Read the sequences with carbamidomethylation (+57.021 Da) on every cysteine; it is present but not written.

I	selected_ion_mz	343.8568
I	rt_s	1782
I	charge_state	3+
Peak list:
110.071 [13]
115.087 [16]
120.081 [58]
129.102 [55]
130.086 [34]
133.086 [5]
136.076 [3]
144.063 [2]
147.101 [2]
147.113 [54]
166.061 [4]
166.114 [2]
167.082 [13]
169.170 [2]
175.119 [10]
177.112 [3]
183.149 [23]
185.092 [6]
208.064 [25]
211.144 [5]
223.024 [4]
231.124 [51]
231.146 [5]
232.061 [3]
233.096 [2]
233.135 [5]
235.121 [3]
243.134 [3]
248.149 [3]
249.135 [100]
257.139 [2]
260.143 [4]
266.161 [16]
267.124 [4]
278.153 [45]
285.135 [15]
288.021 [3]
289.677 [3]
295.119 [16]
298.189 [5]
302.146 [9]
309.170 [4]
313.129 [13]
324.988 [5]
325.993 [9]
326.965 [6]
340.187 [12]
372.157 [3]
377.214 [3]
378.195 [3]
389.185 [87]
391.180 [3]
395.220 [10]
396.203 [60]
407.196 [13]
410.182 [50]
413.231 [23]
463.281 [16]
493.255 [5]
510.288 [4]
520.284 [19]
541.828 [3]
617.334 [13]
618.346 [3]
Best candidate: KHFPIEMK - very strong
Mods: none
Chemical formula: C48H76N12O11S
Calculated mass: 1028.5477 Da
Explained intensity: 68%
Backbone bonds with an ion: 6 of 7
From protein: Exonuclease 3'-5' domain-containing protein 2 (EXD2, Q9NVH0)
Location: 441-448
Order not fixed by the main ion series: K1-H2
Peaks accounted for:
b_2-NH3	249.135
y_3-H2O	389.185
b_3-NH3	396.203
imm. F	120.081
y_1-H2O	129.102
y_1	147.113
y_2	278.153
y_1-NH3	130.086
b_3	413.231
int. PI-CO	183.149
y_4	520.284
b_2	266.161
int. HF	285.135
y_3	407.196
y_5	617.334
imm. H	110.071
int. PIE	340.187
b_3-H2O	395.220
int. PI	211.144
b_4-NH3	493.255
y_5 2+	309.170
y_2-H2O	260.143
b_4	510.288
int. IE	243.134
b_2-H2O	248.149
int. HF-CO	257.139

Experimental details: Biological source: Homo sapiens. The digesting enzyme was trypsin. Precursor fragmentation: HCD.